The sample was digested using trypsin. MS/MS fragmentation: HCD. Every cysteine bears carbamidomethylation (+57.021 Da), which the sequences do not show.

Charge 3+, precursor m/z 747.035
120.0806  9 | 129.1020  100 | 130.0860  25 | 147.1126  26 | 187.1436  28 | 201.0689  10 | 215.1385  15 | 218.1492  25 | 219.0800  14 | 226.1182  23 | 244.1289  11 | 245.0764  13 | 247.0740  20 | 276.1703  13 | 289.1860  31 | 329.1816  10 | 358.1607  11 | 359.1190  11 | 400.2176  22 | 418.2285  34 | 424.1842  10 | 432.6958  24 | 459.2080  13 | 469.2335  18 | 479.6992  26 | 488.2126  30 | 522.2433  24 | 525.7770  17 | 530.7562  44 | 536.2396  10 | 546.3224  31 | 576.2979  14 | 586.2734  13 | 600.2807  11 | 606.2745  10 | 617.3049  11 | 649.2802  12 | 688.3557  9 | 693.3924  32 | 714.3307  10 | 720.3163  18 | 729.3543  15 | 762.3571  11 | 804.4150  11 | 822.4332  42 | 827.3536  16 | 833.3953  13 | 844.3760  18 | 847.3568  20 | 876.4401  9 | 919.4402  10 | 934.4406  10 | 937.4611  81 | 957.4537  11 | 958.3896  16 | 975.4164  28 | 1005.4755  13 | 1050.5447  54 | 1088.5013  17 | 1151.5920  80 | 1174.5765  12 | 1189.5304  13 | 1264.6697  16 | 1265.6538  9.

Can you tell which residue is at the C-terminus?
Lysine (K)

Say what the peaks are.
129.1020 y1-H2O, 937.4611 y8, 1151.5920 y10, 1050.5447 y9, 822.4332 y7, 418.2285 y4, 693.3924 y6, 546.3224 y5, 289.1860 y3, 488.2126 b8++, 975.4164 b8, 187.1436 internal-IT-CO, 479.6992 b8-NH3++, 147.1126 y1, 130.0860 y1-NH3, 218.1492 y2, 400.2176 y4-H2O, 247.0740 b2, 847.3568 b7, 469.2335 y8++, 525.7770 y9++, 1088.5013 b9, 1264.6697 y11, 958.3896 b8-NH3, 215.1385 internal-IT, 219.0800 a2, 576.2979 y10++, 276.1703 internal-FK, 586.2734 b10-H2O++, 245.0764 internal-DE, 459.2080 internal-TLDE, 244.1289 internal-DK, 617.3049 b5, 358.1607 b6-NH3++, 804.4150 y7-H2O, 359.1190 internal-DDQ, 600.2807 b5-NH3, 424.1842 b7++, 329.1816 internal-KEA, 536.2396 b9-NH3++, 688.3557 y12-NH3++, 120.0806 immonium F

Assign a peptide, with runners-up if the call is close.
MDKNKDDQITLDEFKEAAK (prob. 99%)

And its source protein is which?
Visinin-like protein 1 (VSNL1, P62760), residues 158 to 176.

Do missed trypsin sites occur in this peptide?
Cleavage did not occur after K3, K5 and K15; the total is 3.